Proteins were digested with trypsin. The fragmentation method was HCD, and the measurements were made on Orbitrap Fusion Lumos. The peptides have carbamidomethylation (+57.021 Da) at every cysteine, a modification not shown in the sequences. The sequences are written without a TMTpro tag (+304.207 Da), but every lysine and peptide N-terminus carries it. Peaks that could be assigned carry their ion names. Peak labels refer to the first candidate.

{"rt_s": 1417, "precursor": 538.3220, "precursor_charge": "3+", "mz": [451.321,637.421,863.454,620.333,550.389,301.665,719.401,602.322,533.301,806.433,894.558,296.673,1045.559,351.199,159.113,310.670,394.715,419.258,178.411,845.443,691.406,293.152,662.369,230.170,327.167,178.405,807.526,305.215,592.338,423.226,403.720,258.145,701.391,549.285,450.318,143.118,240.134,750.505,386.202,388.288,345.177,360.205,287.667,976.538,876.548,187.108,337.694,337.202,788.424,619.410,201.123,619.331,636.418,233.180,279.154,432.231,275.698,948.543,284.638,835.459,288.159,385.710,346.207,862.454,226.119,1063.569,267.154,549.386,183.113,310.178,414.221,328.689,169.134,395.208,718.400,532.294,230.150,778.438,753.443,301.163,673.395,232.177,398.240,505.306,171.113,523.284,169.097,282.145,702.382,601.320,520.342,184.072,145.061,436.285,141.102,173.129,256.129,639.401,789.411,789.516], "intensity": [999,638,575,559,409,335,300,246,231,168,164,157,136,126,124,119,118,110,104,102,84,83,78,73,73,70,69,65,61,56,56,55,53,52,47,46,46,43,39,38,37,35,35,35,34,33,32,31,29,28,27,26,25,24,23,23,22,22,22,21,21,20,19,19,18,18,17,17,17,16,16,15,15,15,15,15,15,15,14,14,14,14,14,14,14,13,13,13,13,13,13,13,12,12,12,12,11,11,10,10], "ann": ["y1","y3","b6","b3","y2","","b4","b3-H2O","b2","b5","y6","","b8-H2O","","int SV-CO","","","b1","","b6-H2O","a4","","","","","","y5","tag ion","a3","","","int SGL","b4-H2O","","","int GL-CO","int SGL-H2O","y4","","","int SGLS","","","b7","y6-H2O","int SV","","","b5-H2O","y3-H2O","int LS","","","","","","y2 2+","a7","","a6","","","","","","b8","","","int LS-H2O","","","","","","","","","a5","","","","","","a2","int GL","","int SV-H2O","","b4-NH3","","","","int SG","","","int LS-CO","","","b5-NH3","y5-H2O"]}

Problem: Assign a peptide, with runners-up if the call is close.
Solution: NNSVSGLSVK, almost certain

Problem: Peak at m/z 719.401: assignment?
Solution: The peak at m/z 719.401 is assigned to b4, which represents the first 4 residues (NNSV), charge 1+.

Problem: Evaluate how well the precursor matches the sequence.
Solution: Compared with the calculated m/z (538.3220), the error amounts to 0.0 ppm.

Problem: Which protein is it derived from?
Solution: Probable ATP-dependent RNA helicase DDX20 (DDX20, Q9UHI6), residues 498 to 507.

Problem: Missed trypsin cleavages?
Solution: No site was missed.